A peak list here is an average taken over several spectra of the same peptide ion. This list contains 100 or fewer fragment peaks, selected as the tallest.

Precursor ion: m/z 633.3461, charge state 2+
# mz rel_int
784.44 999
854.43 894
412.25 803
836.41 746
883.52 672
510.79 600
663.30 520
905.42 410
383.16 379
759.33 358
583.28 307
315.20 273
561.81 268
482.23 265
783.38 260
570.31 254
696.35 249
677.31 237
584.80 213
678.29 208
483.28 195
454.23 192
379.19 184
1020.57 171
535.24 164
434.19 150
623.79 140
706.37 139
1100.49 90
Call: SGTHVTISAPPAK (confidence 0.99)
Calculated mass: 1264.6776 Da; Backbone bonds with an ion: 8 of 12
Peak labels: 315.20 -> y3+; 412.25 -> y4+; 483.28 -> y5+; 570.31 -> y6+; 784.44 -> y8+; 883.52 -> y9+; 1020.57 -> y10+; 510.79 -> y10++; 383.16 -> b4+; 482.23 -> b5+; 583.28 -> b6+; 696.35 -> b7+; 783.38 -> b8+; 854.43 -> b9+; 836.41 -> b9-H2O+; 454.23 -> a5+

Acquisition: The sample comes from Zea mays. Peptide fragmentation: CID.